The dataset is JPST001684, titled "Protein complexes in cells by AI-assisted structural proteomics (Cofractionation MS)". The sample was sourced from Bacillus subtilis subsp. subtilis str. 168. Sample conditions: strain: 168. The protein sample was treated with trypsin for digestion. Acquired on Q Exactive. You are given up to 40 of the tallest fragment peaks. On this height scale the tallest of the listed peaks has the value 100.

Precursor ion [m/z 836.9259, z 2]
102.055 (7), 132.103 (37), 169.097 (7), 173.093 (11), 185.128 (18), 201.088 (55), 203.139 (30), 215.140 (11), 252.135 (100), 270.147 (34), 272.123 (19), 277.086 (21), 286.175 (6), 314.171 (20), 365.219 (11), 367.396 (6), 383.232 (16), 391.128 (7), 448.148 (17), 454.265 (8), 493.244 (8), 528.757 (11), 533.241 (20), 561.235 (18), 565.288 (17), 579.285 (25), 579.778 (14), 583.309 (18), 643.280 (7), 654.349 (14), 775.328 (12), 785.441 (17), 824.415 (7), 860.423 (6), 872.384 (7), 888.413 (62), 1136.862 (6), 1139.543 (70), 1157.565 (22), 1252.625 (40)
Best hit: M(ox)ENGIVDLPATLAEAL (firm, 99%)
Calculated monoisotopic mass: 1671.8389 Da
Share of listed intensity explained: 83%
Bond coverage: 8 of 15
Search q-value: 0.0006
Source protein: Glutamine synthetase (glnA, P12425)
Species: Bacillus subtilis
Observed mass: 1671.837 Da
Stretches of unproven order: M1-E2, V6-D7, P9-E14
Fragment assignments:
102.055 7 immonium E
132.103 37 y1
169.097 7 int. PA
173.093 11 int. AT
185.128 18 y2-H2O
201.088 55 int. AE
203.139 30 y2
215.140 11 int. TL
252.135 100 int. PAT-H2O
270.147 34 int. PAT
272.123 19 int. AEA
277.086 21 b2
286.175 6 int. ATL
314.171 20 y3-H2O
365.219 11 ?
367.396 6 ?
383.232 16 int. LPAT
391.128 7 b3
448.148 17 b4
454.265 8 int. PATLA
493.244 8 ?
528.757 11 ?
533.241 20 a5
561.235 18 b5
565.288 17 ?
579.285 25 ?
579.778 14 ?
583.309 18 int. PATLAE
643.280 7 b6-NH3
654.349 14 ?
775.328 12 b7
785.441 17 y8
824.415 7 b8-CH4SO
860.423 6 a8
872.384 7 ?
888.413 62 b8
1136.862 6 ?
1139.543 70 b11-H2O
1157.565 22 ?
1252.625 40 b12-H2O